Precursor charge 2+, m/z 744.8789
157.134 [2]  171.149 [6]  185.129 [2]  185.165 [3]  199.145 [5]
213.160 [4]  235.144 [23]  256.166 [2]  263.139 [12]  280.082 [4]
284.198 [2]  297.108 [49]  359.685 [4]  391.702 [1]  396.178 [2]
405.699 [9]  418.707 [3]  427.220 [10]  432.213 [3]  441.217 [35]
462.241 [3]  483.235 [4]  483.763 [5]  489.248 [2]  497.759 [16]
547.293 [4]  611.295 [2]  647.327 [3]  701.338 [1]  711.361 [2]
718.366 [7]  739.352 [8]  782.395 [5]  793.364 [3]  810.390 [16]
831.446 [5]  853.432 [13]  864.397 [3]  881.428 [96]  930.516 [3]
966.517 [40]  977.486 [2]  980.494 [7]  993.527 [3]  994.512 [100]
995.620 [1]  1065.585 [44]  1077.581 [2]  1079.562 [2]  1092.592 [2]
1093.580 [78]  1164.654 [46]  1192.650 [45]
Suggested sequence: YYRGAQAAIVVYD
Match probability: 0.99
Other contenders: none
Intensity explained: 91% | Backbone bonds with an ion: 8 of 12 | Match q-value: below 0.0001 | Observed mass: 1487.743 Da | Order taken from the database: Y1-R3, G4-A5, Y12-D13
Marked peaks:
- b9, 994.51
- b8, 881.43
- b10, 1093.58
- y2, 297.11
- a11, 1164.65
- b11, 1192.65
- a10, 1065.59
- a9, 966.52
- b8++, 441.22
- int VY-CO, 235.14
- b9++, 497.76
- b7, 810.39
- a8, 853.43
- int VY, 263.14
- b7++, 405.70
- b6, 739.35
- int VV-CO, 171.15
- a7, 782.40
- int VV, 199.15
- int IV, 213.16
- b3, 483.24
- b10++, 547.29
- b8-NH3, 864.40
- b8-H2O++, 432.21
- int IV-CO, 185.17
- b7-NH3, 793.36
- y3, 396.18
- b5, 611.30
- a6, 711.36
- b9-NH3, 977.49
- b9-NH3++, 489.25
- int AAI, 256.17
- int AI, 185.13
- int AIV, 284.20
- int AI-CO, 157.13

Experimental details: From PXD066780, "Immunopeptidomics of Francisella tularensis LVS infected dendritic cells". Protease: none. Mass spectrometer: Q Exactive.